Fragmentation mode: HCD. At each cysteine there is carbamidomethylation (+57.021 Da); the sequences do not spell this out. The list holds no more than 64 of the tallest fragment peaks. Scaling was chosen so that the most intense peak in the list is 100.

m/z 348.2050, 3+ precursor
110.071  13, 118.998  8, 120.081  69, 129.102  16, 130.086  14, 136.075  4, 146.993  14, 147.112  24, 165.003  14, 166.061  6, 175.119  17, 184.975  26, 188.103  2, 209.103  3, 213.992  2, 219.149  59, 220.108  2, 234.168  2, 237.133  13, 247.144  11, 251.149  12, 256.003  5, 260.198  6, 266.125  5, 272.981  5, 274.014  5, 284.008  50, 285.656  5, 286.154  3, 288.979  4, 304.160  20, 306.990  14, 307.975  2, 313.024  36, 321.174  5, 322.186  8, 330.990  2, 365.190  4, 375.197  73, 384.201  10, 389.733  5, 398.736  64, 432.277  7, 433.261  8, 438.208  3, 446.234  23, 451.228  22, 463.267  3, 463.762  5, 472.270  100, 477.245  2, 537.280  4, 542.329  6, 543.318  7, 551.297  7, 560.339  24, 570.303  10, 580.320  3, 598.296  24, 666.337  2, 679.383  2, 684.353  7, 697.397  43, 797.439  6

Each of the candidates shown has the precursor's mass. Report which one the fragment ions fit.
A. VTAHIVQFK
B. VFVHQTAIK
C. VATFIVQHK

Option B. Looking at matched b and y ions, we get 2 for A, 8 for B and 2 for C.

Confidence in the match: very high
Ion assignments: H immonium (110.071), F immonium (120.081), y1-H2O (129.102), y1-NH3 (130.086), y1 (147.112), a2 (219.149), internal VH (237.133), b2 (247.144), y2 (260.198), internal HQ (266.125), internal VHQ (365.190), internal FVH (384.201), y7-H2O²⁺ (389.733), y7²⁺ (398.736), y4 (432.277), internal HQTA (438.208), y8-H2O²⁺ (463.267), y8-NH3²⁺ (463.762), y8²⁺ (472.270), y5-H2O (542.329), y5-NH3 (543.318), y5 (560.339), y6-H2O (679.383), y6 (697.397)